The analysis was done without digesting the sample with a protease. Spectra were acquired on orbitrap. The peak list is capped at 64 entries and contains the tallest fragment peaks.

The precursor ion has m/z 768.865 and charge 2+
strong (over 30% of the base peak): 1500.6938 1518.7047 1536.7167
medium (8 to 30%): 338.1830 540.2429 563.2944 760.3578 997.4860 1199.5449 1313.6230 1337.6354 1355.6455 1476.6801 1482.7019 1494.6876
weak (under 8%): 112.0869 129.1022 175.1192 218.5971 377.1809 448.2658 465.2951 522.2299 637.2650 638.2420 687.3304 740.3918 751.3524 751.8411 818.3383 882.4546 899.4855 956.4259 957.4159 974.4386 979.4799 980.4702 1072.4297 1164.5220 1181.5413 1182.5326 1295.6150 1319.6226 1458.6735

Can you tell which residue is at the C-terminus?
Tyrosine, symbol Y.

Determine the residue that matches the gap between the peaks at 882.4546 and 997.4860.
Gap: 115.0314 | Match: aspartate (D) | Residue mass: 115.0269

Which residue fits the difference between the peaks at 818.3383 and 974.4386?
Difference 156.1003, in line with arginine (R) (residue mass 156.1011).

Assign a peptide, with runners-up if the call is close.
{"KYRDRYDSDRY": 0.99}

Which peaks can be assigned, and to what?
112.09 Imm-R-NH3
338.18 y2
448.27 b3
522.23 y4-H2O
540.24 y4
563.29 b4
637.27 y5-H2O
638.24 y5-NH3
760.36 precursor-NH3++
818.34 y6
882.45 b6
956.43 y7-H2O
957.42 y7-NH3
974.44 y7
979.48 b7-H2O
997.49 b7
1072.43 y8-NH3
1181.54 b9-H2O
1199.54 b9
1337.64 b10-H2O
1355.65 b10
1536.72 precursor

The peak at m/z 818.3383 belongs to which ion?
What appears at m/z 818.3383 is y6, namely the last 6 residues (YDSDRY), charge 1+.

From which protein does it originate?
Eukaryotic translation initiation factor 4B (EIF4B, P23588), residues 223 to 233.